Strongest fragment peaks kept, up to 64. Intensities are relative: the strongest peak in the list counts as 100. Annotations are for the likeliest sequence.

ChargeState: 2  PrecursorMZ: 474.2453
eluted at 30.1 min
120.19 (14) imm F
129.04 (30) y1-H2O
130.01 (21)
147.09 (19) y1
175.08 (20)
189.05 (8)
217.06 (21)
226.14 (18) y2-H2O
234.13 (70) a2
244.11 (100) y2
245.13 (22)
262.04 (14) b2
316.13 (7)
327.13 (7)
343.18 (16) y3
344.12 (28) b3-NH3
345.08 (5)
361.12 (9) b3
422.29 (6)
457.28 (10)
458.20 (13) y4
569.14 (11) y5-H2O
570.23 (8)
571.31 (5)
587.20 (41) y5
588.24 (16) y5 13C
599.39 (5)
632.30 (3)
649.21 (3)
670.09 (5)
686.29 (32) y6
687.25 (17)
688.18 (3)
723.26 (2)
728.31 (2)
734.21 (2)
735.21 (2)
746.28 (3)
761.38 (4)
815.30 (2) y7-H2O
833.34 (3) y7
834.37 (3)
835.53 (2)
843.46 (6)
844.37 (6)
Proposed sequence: NFVEDVPK
Reliability: high, 99%
Modified residues: none
Elemental formula: C43H66N10O14
Calculated mass: 946.4760 Da
Explained intensity: 68%
Bond coverage: 7 of 7
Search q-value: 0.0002
Measured neutral mass: 946.476 Da

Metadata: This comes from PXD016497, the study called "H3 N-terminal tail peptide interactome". Sample from Xenopus laevis. Sample details: material: egg extract; extract: biotinylated H3.3 N-terminal tail peptide pull-down, streptavidin beads. enzyme=trypsin. Acquired on Orbitrap Fusion with HCD. Fragments were measured at unit resolution, so match them within 0.5 m/z.